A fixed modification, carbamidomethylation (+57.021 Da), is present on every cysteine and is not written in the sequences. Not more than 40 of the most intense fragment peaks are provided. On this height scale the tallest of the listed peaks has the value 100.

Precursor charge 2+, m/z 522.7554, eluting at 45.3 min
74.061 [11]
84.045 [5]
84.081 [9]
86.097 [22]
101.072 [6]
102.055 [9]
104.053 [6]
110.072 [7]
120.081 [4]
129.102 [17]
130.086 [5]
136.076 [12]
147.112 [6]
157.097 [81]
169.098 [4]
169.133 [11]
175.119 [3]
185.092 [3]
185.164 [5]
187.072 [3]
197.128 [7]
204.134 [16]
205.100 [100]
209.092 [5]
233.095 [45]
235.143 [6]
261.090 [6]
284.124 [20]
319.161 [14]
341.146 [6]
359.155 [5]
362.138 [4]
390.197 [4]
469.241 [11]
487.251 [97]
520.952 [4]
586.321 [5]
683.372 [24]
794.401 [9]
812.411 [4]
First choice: TMEPVPADGK
Certainty: 99%
Runners-up: -
Calculated mass: 1043.4957 Da; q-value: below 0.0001; Observed mass: 1043.496 Da
Peak annotations:
74.061 a1
84.045 immonium E-H2O
84.081 immonium K-NH3
102.055 immonium E
104.053 immonium M
129.102 y1-H2O
130.086 y1-NH3
147.112 y1
169.098 internal PA
169.133 internal PV-CO
187.072 internal AD
197.128 internal PV
204.134 y2
205.100 a2
233.095 b2
261.090 internal ME
284.124 internal PAD
319.161 y3
341.146 internal PADG
362.138 b3
390.197 y4
469.241 y5-H2O
487.251 y5
586.321 y6
683.372 y7
794.401 y8-H2O
812.411 y8

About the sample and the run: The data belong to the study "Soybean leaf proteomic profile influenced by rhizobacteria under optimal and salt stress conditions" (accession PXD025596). Sample source (organism): Glycine max. Sample conditions: material: leaf; setting: growth chamber, vermiculite; time: 28 days after planting. The digest was prepared with trypsin. Instrument used: Q Exactive HF.